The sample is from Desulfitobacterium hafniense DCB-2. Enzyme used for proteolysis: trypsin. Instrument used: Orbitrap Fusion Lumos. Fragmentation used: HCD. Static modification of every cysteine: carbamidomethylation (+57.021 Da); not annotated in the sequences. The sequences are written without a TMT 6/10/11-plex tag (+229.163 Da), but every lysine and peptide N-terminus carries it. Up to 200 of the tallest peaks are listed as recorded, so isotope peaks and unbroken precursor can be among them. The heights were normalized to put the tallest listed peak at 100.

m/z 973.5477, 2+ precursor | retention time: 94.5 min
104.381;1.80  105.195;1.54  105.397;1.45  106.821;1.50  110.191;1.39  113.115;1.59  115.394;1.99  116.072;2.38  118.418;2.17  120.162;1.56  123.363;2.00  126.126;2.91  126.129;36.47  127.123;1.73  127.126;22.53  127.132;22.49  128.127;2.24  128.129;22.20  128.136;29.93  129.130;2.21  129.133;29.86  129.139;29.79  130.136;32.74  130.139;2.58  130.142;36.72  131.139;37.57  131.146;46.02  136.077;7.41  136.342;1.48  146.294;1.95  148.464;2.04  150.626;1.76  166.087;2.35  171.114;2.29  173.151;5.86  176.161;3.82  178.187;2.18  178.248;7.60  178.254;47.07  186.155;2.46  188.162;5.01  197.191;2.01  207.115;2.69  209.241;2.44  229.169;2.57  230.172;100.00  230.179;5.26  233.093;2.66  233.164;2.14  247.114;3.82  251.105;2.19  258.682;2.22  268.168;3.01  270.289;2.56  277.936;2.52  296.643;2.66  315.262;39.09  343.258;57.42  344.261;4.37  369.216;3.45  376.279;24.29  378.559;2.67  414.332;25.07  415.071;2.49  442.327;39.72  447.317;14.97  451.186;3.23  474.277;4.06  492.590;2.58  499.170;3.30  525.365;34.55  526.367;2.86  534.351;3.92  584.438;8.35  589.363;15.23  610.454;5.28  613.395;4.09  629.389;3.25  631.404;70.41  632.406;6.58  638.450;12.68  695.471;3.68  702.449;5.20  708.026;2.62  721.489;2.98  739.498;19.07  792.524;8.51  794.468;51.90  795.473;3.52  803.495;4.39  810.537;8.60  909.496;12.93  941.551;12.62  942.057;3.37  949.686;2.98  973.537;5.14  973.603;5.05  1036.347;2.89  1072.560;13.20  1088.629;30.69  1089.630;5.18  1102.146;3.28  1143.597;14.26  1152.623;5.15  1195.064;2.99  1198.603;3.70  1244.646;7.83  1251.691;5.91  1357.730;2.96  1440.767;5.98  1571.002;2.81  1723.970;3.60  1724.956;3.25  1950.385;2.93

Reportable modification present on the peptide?
Yes, the following: oxidation on M3.

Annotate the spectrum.
126.13	tag reporter
126.13	tag reporter
127.12	tag reporter
127.13	tag reporter
127.13	tag reporter
128.13	tag reporter
128.13	tag reporter
128.14	tag reporter
129.13	tag reporter
129.13	tag reporter
129.14	tag reporter
130.14	tag reporter
130.14	tag reporter
130.14	tag reporter
131.14	tag reporter
131.15	tag reporter
136.08	immonium Y
230.17	whole tag
247.11	VM[Oxidation] internal
315.26	a1
343.26	b1
344.26	b1 iso1
376.28	y1
414.33	a2
442.33	b2
447.32	y2
451.19	TAYD internal
525.37	b3-CH4SO
526.37	b3-CH4SO iso1
534.35	y3
589.36	b3
613.40	y4-H2O
631.40	y4
632.41	y4 iso1
638.45	b4-CH4SO
702.45	b4
739.50	b5-CH4SO
794.47	y5
795.47	y5 iso1
803.50	b5
810.54	b6-CH4SO
909.50	y6
941.55	prec-CH4SO^2+
942.06	prec-CH4SO^2+ iso1
973.60	b7-CH4SO
1072.56	y7
1088.63	b8-CH4SO
1089.63	b8-CH4SO iso1
1143.60	y8
1152.62	b8
1244.65	y9
1251.69	b9-CH4SO
1357.73	y10
1440.77	y11-CH4SO

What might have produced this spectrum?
{"IVM[Oxidation]ITAYDYPSAK": "confident, 99%"}